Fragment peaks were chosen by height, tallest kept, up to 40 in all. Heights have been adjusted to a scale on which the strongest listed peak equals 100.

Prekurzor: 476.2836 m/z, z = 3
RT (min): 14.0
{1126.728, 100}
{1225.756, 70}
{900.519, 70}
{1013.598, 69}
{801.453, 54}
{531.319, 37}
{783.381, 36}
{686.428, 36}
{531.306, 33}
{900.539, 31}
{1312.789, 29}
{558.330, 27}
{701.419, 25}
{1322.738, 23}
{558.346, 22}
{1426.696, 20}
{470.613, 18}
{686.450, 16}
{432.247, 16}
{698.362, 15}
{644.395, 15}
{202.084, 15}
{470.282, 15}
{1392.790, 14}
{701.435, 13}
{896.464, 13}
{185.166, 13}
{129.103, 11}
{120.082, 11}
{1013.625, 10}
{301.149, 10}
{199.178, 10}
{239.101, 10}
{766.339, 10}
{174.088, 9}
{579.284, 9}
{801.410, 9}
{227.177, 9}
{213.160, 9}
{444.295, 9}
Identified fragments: [(444.295, "y4"), (558.330, "y5"), (686.428, "y6"), (801.453, "y7"), (900.519, "y8"), (1013.598, "y9"), (1225.756, "y11"), (1312.789, "y12"), (202.084, "b2"), (301.149, "b3"), (213.160, "y2-H2O"), (174.088, "a2"), (470.282, "precursor-H2O+++"), (470.613, "precursor-H2O+++ isotope")]
Ranked matches:
1. NSVIIVDKNGRLV | 99%
Mass error: -1.0 ppm; Share of listed intensity explained: 45%; Cleavages seen: 9 of 12; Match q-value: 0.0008; Source protein: Transferrin receptor protein 1 (TFRC, P02786); Location: 198-210; Measured neutral mass: 1425.829 Da; Residues whose order the peaks leave open: G10-V13

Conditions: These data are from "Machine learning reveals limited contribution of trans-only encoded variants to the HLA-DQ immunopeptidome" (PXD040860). The sample was taken from Homo sapiens. The sample: run type: fraction series; strain: IHW09090; material: HLA-homozygous B lymphoblastoid cells; medium: RPMI with 15% fetal bovine serum and sodium pyruvate; extract: HLA-DQ-bound peptides (SPVL3 antibody affinity eluate); fraction: RP-HPLC fraction 20. The spectra come from peptides that were not subjected to protease digestion. These spectra were measured on TripleTOF 5600.